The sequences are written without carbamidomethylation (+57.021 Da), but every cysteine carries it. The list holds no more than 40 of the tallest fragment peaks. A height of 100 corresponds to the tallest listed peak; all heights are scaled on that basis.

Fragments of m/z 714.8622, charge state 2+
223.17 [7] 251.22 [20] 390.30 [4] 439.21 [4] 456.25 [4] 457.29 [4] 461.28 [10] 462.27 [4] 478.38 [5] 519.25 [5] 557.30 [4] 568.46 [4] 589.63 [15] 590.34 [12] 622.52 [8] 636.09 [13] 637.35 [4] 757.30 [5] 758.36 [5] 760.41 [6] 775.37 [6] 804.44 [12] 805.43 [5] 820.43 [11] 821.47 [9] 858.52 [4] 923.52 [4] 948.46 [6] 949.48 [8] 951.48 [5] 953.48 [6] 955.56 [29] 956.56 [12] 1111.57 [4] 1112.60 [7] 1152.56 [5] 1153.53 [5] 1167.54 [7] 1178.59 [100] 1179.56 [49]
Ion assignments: {"462.27": "y4", "953.48": "y9", "1178.59": "y11 +PQ", "589.63": "y11(2+)", "251.22": "b2 +HL", "590.34": "b6", "1167.54": "b11", "637.35": "y12-H2O(2+)", "820.43": "b8-H2O", "949.48": "b9-H2O", "223.17": "a2", "1179.56": "y11+i"}
Candidates, best first:
  HLPQGGFTELSDK | 90%
Protein: Mannose-6-phosphate isomerase (manA, Q6MJ64)

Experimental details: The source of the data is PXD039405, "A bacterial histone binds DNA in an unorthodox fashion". Sample conditions: organism: Bdellovibrio bacteriovorus; material: cells; extract: sucrose gradient top fraction (soluble cytosolic proteins); method: LTQ Orbitrap Velos, CID, 120 min stepped gradient. Digestion was done with trypsin. The fragmentation method was CID. The fragment scans are low resolution (about ±0.5 m/z).